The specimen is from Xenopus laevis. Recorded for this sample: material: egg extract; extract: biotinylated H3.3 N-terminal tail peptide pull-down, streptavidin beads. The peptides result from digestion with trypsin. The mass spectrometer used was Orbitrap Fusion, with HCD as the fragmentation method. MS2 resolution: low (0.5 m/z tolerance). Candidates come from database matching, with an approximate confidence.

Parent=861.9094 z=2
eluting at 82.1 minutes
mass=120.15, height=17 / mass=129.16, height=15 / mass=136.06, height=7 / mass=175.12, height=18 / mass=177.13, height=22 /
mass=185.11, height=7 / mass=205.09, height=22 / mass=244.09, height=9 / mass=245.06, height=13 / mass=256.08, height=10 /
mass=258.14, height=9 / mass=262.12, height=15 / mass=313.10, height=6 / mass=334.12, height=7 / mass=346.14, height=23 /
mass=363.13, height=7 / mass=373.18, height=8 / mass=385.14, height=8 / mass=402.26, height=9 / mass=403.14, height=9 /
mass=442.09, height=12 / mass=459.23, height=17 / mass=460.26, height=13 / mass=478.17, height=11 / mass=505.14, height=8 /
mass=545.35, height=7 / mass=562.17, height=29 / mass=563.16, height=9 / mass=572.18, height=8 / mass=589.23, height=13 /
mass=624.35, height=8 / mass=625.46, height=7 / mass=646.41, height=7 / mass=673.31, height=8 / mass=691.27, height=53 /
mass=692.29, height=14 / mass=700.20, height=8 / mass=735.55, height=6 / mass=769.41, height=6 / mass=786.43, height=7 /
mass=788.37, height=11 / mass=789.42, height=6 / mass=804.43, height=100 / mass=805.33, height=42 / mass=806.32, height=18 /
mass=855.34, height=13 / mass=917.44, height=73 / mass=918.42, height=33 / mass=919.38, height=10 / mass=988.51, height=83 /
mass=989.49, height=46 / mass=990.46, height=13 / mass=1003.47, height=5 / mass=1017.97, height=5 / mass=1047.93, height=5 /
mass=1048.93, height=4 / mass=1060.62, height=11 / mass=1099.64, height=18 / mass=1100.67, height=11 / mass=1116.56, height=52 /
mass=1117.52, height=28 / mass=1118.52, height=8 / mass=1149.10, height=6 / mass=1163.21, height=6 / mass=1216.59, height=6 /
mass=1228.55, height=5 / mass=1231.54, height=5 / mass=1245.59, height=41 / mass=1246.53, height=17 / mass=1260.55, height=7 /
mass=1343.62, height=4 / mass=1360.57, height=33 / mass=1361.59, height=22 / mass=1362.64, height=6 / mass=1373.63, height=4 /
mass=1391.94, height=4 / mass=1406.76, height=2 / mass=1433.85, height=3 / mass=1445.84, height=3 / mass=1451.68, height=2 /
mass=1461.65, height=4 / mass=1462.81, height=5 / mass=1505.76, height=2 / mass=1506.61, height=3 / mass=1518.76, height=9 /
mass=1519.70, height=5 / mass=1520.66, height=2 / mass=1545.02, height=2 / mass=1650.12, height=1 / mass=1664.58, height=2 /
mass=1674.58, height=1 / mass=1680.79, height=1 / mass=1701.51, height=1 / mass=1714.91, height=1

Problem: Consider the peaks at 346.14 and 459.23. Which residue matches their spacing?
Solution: Gap 113.09: leucine or isoleucine (L/I), residue mass 113.08.

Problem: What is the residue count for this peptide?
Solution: The peptide has 16 residues.

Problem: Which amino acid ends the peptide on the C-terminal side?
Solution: R = arginine.

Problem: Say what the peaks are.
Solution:
y1 +R	175.12
y3 +GN	346.14
y4 +L	459.23
y5 +C	562.17
y6 +E	691.27
y7 +I	804.43
y8 +I	917.44
y9 +A	988.51
y10 +Q	1116.56
y11 +E	1245.59
y12 +D	1360.57
y13 +T	1461.65
y14 +G	1518.76
b2 +GF	205.09
b3 +G	262.12
b4 +T	363.13
b5 +D	478.17
b8 +EQA	806.32
y5-NH3	545.35
y6-H2O	673.31
y7-H2O	786.43
y11-NH3	1228.55
y12-NH3	1343.62
b3-H2O	244.09
b3-NH3	245.06
b6-H2O	589.23
b8-H2O	788.37
a2	177.13
imm. F	120.15
y5 isotope	563.16
y6 isotope	692.29
y7 isotope	805.33
y8 isotope	918.42
y9 isotope	989.49
y10 isotope	1117.52
y12 isotope	1361.59
y14 isotope	1519.70

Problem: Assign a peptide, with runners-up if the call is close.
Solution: GFGTDEQAIIECLGNR (confidence 99%)

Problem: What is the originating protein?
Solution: Annexin (anxa11.S, Q641H0), residues 212 to 227.

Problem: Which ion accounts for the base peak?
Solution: m/z: 804.43 | Ion: y7 | Description: the last 7 residues (IECLGNR), charge 1+

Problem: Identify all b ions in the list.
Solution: b2, b3, b4, b5 and b8.